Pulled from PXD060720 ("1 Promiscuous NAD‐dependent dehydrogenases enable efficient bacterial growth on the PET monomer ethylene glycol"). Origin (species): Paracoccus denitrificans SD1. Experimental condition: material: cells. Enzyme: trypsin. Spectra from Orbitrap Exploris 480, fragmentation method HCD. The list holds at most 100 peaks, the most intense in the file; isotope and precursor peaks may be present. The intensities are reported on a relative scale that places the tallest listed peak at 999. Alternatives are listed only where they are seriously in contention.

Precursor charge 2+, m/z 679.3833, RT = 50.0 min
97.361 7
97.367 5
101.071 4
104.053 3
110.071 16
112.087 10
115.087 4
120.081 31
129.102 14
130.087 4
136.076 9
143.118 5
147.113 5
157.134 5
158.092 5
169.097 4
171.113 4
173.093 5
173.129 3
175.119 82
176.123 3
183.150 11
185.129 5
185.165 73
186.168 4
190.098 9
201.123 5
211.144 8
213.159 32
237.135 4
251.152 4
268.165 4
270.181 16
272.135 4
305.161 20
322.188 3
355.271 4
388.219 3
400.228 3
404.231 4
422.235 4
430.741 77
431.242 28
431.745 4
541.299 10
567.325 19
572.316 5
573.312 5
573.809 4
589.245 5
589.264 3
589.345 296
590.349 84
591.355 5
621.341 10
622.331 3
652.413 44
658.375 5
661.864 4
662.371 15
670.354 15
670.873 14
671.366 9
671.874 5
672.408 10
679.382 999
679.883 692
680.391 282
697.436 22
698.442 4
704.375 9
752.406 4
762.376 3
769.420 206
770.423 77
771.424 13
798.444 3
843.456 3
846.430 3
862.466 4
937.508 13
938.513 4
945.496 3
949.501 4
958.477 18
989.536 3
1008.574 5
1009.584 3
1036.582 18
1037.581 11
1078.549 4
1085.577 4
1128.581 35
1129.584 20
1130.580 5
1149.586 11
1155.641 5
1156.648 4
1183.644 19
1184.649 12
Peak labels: 175.119 y1, 322.188 y2, 589.345 y5, 704.375 y6, 430.741 y7++, 573.312 y10++, 213.159 b2, 270.181 b3, 769.420 b7, 937.508 b9, 1036.582 b10, 1183.644 b11, 158.092 y1-NH3, 305.161 y2-NH3, 404.231 y3-NH3, 572.316 y5-NH3, 958.477 y8-NH3, 1128.581 y10-NH3, 621.341 y11-NH3++, 185.165 a2, 670.873 p-NH3++, 679.382 p++, 143.118 internal IG-CO, 169.097 internal PA, 171.113 internal IG, 268.165 internal PAV, 272.135 internal DR, 112.087 immonium R-NH3, 120.081 immonium F, 176.123 y1 M+1, 186.168 a2 M+1, 431.242 y7++ M+1, 431.745 y7++ M+2, 573.809 y10++ M+1, 590.349 y5 M+1, 591.355 y5 M+2, 679.883 p++ M+1, 680.391 p++ M+2, 770.423 b7 M+1, 771.424 b7 M+2, 938.513 b9 M+1, 1037.581 b10 M+1, 1129.584 y10-NH3 M+1, 1130.580 y10-NH3 M+2, 1184.649 b11 M+1
Best candidate: VIGIDRDPAVFR
ID confidence: high, 99%
PTMs: none
Formula: C61H100N18O17
Calculated mass: 1356.7514 Da
Matched intensity: 89%
Bonds covered: 8 of 11
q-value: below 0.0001
Protein: Ribosomal RNA small subunit methyltransferase H (rsmH, A1AZK1)
Protein positions: 47-58
Organism: Paracoccus denitrificans
Observed mass: 1356.752 Da
Residues the ladder does not order: V1-I2, I4-D5, P8-A9